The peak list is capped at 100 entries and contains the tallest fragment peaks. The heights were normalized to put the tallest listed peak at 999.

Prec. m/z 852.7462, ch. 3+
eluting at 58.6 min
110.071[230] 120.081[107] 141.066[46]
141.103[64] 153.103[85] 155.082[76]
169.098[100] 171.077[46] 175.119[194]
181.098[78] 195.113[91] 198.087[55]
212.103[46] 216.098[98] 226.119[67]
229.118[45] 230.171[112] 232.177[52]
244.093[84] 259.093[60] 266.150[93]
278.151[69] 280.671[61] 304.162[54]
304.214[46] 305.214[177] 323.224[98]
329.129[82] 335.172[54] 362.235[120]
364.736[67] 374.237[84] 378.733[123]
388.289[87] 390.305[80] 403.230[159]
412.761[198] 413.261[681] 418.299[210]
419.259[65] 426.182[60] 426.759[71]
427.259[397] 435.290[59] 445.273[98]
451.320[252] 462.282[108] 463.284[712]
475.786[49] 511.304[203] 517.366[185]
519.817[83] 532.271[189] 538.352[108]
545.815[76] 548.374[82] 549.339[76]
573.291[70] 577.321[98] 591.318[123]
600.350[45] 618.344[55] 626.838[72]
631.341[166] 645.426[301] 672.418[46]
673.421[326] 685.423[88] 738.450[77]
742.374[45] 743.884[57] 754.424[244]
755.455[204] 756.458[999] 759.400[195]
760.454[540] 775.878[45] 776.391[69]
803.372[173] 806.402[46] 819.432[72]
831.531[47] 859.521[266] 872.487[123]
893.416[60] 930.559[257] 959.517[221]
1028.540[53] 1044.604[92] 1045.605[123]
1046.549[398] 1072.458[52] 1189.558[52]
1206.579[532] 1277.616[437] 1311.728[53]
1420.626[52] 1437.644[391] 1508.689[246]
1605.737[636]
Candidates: {"[TMTpro]-GTPLT[Phospho]PPAC[Carbamidomethyl]AC[Carbamidomethyl]SSLQVEVER": "99%"}
PTMs: a TMTpro tag on the N-terminus, phosphorylation on T5, carbamidomethylation on C9 and carbamidomethylation on C11
Molecular formula: C98[13C]7H176N27[15N]2O38PS2
Calculated mass: 2555.2086 Da
Precursor mass error: +3.2 ppm
Explained intensity: 50%
Backbone bonds with an ion: 17 of 19
Protein's organism: Homo sapiens
Observed mass: 2555.217 Da
Peak assignments: y1 175.12, y2 304.16, y3 403.23, y4 532.27, y5 631.34, y6 759.40, y7 872.49, y8 959.52, y9 1046.55, y10 1206.58, y11 1277.62, y12 1437.64, y13 1508.69, y14 1605.74, y14(2+) 803.37, b1 362.24, b2 463.28, b4 673.42, y6-NH3 742.37, y9-H2O 1028.54, y10-NH3 1189.56, y12-NH3 1420.63, y16-H3PO4(2+) 893.42, b2-H2O 445.27, b5-H3PO4 756.46, a2 435.29, a4 645.43, internal PA-CO 141.10, internal PA 169.10, internal PP 195.11, internal VE 229.12, internal PPA 266.15, internal PAC[Carbamidomethyl] 329.13, internal PPAC[Carbamidomethyl] 426.18, whole tag 305.21

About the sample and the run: The sample was prepared from Homo sapiens. Experimental condition: strain: HEC-50B; material: cells; time: 12 days culture; extract: phosphopeptides (Fe-NTA enrichment); mixed conditions: wild type and MAPK14 knockout, 2D monolayer and 3D spheroid; fraction: 3. Peptides were produced with trypsin as the protease. The fragmentation method was HCD, and the measurements were made on Orbitrap Exploris 480.